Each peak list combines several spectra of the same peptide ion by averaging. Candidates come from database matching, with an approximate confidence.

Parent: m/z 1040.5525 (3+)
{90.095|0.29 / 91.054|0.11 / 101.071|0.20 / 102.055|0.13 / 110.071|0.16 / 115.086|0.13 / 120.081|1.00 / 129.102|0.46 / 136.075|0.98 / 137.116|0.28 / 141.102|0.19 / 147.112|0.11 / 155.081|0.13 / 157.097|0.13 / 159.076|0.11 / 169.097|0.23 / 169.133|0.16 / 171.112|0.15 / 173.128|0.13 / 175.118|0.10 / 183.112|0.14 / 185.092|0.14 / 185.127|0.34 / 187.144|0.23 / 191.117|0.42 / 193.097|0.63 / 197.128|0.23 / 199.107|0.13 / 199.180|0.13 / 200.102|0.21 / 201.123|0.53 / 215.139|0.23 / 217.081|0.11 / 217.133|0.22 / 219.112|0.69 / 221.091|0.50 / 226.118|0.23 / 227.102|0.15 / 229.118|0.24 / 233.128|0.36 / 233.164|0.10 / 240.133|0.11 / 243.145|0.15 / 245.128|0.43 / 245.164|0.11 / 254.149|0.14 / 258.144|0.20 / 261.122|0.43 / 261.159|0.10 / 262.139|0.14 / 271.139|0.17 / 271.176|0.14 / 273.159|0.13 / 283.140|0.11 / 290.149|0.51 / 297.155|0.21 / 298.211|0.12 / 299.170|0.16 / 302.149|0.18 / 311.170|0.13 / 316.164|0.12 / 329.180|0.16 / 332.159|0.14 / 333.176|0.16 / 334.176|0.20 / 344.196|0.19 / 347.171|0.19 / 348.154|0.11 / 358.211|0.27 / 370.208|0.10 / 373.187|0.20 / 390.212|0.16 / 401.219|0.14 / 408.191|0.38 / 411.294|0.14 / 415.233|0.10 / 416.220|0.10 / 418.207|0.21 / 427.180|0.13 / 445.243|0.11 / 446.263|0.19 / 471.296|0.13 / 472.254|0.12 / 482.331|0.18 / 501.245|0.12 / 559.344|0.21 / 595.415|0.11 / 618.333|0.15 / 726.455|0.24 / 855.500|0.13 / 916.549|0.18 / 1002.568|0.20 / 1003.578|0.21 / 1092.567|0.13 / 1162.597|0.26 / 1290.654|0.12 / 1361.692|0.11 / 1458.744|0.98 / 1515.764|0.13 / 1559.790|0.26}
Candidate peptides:
1. GYLSPYFINK[+8.0142]PETGAVELESPFILLADK 90%
PTMs: a heavy SILAC label on K10; Theoretical neutral mass: 3118.6358 Da; Matched intensity: 30%; Bond coverage: 9 of 27; Protein: Chaperonin GroEL (groEL, P0A6F5); Organism: Escherichia coli
Marked peaks: 120.081 = imm. F; 136.075 = imm. Y; 193.097 = a2; 221.091 = b2; 129.102 = y1-H2O; 408.191 = int(PYF); 358.211 = int(PFI); 559.344 = y5; 1003.578 = y9; 334.176 = b3; 446.263 = y4; 916.549 = y8; 333.176 = y3; 329.180 = int(TGAV); 262.139 = y2; 411.294 = int(ILLA); 332.159 = int(SPF); 471.296 = int(PFIL); 102.055 = imm. E; 316.164 = b3-H2O; 298.211 = int(LLA); 445.243 = int(SPFI); 147.112 = y1; 348.154 = int(SPY)

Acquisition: The sample originates from Escherichia coli. Fragmentation method: HCD.